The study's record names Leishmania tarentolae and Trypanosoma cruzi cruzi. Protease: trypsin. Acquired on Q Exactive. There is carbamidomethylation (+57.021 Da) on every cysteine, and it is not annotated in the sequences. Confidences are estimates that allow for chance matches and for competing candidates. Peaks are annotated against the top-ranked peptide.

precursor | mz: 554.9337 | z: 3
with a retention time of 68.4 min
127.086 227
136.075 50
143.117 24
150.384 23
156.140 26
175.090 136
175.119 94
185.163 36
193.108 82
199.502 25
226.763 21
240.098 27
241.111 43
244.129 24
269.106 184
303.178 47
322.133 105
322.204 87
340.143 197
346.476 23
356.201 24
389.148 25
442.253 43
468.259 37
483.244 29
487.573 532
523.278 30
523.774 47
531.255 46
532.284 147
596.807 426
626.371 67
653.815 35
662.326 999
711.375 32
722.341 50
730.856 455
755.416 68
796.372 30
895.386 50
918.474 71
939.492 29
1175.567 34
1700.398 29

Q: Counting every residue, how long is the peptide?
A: A total of 13 residues.

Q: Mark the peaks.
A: 175.119 y1; 303.178 y2; 322.204 y5^2+; 468.259 y7^2+; 532.284 y8^2+; 596.807 y9^2+; 662.326 y10^2+; 730.856 y11^2+; 487.573 y11^3+; 796.372 y12^2+; 531.255 y12^3+; 340.143 b3; 442.253 y3-NH3; 626.371 y5-NH3; 755.416 y6-NH3; 918.474 y7-NH3; 523.278 y8-H2O^2+; 523.774 y8-NH3^2+; 653.815 y10-NH3^2+; 722.341 y11-NH3^2+; 322.133 b3-H2O; 175.090 a2; 241.111 int(MH-CO); 269.106 int(MH); 389.148 int(MEQ); 136.075 immonium Y

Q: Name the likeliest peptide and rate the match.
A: AMHMEQYEALRQR - 99%